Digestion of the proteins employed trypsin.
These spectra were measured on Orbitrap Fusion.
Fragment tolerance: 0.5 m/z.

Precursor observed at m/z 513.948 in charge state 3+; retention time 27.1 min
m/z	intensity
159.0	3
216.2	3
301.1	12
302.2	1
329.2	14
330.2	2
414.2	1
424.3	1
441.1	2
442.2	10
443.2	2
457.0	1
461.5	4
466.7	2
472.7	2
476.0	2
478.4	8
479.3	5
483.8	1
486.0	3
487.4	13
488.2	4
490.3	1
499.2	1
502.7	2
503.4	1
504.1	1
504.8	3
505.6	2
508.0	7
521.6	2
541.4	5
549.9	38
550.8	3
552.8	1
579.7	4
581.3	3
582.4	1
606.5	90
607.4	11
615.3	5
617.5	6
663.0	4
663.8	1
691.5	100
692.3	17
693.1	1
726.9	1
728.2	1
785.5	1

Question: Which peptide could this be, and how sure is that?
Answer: SAGIIGAGGAGFPTHVK
Certainty: near certain
Other contenders: none in contention

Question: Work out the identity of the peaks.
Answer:
691.5: y15^2
606.5: y13^2
549.9: y12^2
329.2: b4
301.1: a4
442.2: b5
508.0: precursor-H2O^3
663.0: y14^2
216.2: b3
486.0: y10^2
159.0: b2
581.3: y5
443.2: b5 M+1
582.4: y5 M+1